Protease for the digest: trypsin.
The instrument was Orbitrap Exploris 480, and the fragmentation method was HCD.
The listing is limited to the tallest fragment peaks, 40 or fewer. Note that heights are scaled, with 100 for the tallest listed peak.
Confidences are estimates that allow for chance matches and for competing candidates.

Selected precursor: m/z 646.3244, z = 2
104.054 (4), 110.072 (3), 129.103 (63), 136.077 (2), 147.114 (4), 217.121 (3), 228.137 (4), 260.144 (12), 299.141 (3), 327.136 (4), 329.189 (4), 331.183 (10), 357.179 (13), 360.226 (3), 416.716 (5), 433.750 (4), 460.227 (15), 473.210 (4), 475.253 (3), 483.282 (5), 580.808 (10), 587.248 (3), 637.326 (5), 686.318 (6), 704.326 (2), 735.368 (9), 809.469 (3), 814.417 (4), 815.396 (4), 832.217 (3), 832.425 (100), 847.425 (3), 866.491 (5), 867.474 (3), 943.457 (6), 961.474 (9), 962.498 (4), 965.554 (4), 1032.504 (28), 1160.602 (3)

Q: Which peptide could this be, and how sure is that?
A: MKAEPPYDNVK
P(correct): 99%

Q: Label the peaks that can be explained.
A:
ion	m/z
imm M	104.05
y1-H2O	129.10
imm Y	136.08
y1	147.11
b2	260.14
b3	331.18
y3	360.23
y7 2+	416.72
b4	460.23
y4	475.25
y10 2+	580.81
internal PPYDN	587.25
prec-H2O 2+	637.33
internal PPYDNV	686.32
y6	735.37
y7-H2O	814.42
y7-NH3	815.40
y7	832.43
y8-H2O	943.46
y8	961.47
y9	1032.50
y10	1160.60

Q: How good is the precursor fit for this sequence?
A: Calculated m/z: 646.3212; error: +5.0 ppm.

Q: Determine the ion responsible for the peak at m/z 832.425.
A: The ion at m/z 832.425 is y7, corresponding to the last 7 residues (PPYDNVK), charge 1+.